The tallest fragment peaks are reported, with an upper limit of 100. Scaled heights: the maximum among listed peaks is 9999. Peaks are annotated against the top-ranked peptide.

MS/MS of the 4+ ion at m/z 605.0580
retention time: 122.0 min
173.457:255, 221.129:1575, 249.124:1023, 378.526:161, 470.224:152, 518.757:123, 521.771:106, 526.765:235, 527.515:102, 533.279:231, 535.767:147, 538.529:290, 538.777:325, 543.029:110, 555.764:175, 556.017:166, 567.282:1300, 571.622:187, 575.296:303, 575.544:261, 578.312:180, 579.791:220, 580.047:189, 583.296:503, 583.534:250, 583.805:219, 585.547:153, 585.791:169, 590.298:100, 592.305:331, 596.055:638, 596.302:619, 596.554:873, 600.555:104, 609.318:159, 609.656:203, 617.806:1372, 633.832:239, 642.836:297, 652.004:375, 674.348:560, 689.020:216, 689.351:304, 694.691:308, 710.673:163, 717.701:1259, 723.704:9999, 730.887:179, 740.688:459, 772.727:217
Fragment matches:
y7²⁺	470.224
y8²⁺ +P	518.757
y9²⁺ +P	567.282
y9³⁺	378.526
y10²⁺ +T	617.806
y11²⁺ +L	674.348
y12²⁺ +L	730.887
y13³⁺ +H	533.279
y14³⁺ +D	571.622
y15³⁺ +L	609.318
y16³⁺ +Q	652.004
y17³⁺ +Q	694.691
y18³⁺ +S	723.704
y18⁴⁺	543.029
y19³⁺ +F	772.727
b2 +TF	249.124
b9²⁺	535.767
b10²⁺ +L	592.305
b11²⁺ +T	642.836
b9-H2O²⁺	526.765
b10-H2O²⁺	583.296
b10-NH3²⁺	583.805
b11-H2O²⁺	633.832
a2	221.129
precursor-H2O⁴⁺	600.555
y15³⁺ M+1	609.656
Putative peptide: TFSQQLDHLLTPPERYGVC(cam)R
ID confidence: high, 99%
Theoretical neutral mass: 2416.1958 Da
Error: +2.9 ppm
Explained intensity: 72%
Cleavages seen: 13 of 19
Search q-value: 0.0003
Protein: Delphilin (Grid2ip, Q0QWG9)
Taxon: Mus musculus
Precursor neutral mass: 2416.203 Da
Stretches of unproven order: E14-R20

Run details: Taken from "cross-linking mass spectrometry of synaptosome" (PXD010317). Source species: Mus musculus. Conditions of this sample: run type: fraction series; strain: C57BL/6; material: cerebellum; extract: synaptosome fraction; treatment: DSSO cross-linking; fraction: SCX fraction 19. For digestion, trypsin was used. Instrument and fragmentation method: LTQ Orbitrap Elite, CID.